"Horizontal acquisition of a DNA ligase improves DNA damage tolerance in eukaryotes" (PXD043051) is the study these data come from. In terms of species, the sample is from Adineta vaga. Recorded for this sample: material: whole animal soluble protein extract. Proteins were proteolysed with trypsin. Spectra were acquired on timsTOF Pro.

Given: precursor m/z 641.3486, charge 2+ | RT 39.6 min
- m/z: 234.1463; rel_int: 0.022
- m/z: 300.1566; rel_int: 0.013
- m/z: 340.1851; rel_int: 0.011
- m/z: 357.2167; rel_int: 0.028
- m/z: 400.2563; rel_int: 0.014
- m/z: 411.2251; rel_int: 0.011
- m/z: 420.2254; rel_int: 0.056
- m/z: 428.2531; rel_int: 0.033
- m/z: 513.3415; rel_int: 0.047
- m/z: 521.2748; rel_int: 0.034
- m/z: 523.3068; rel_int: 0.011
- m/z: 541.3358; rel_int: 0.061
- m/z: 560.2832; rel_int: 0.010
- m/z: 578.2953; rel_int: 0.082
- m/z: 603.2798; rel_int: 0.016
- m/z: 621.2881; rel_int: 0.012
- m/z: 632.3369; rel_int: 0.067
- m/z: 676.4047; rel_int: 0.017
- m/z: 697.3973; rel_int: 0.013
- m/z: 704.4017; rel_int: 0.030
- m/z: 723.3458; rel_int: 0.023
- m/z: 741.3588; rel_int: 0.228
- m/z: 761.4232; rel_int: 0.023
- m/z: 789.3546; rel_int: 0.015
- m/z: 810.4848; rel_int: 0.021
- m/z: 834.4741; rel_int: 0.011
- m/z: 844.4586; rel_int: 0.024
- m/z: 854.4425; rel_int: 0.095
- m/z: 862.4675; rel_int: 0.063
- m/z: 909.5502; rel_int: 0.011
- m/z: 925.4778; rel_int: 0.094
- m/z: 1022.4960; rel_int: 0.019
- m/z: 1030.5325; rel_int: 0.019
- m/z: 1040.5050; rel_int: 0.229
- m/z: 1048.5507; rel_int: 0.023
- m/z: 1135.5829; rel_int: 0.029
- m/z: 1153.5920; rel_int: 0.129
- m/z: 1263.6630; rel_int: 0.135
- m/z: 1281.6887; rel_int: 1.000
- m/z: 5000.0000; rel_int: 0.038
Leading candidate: KLDALYGTWSK (99%)
Formula: C60H92N14O17; Theoretical neutral mass: 1280.6765 Da; Cleavages seen: 10 of 10; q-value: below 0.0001; Measured neutral mass: 1280.683 Da; Residues the ladder does not order: none
Peak labels:
- precursor, 1281.6887
- y_9, 1040.5050
- y_6, 741.3588
- y_10, 1153.5920
- y_7, 854.4425
- y_8, 925.4778
- y_5, 578.2953
- precursor-18^2, 632.3369
- b_8, 862.4675
- b_5, 541.3358
- y_3, 420.2254
- a_5, 513.3415
- y_4, 521.2748
- b_4, 428.2531
- b_6, 704.4017
- b_10, 1135.5829
- b_3, 357.2167
- b_8-18, 844.4586
- b_7, 761.4232
- y_6-18, 723.3458
- b_9, 1048.5507
- y_2, 234.1463
- b_9-18, 1030.5325
- y_9-18, 1022.4960
- a_6, 676.4047
- a_4, 400.2563
- internal LDA, 300.1566
- b_4-17, 411.2251
- b_3-17, 340.1851
- a_8, 834.4741
- y_5-18, 560.2832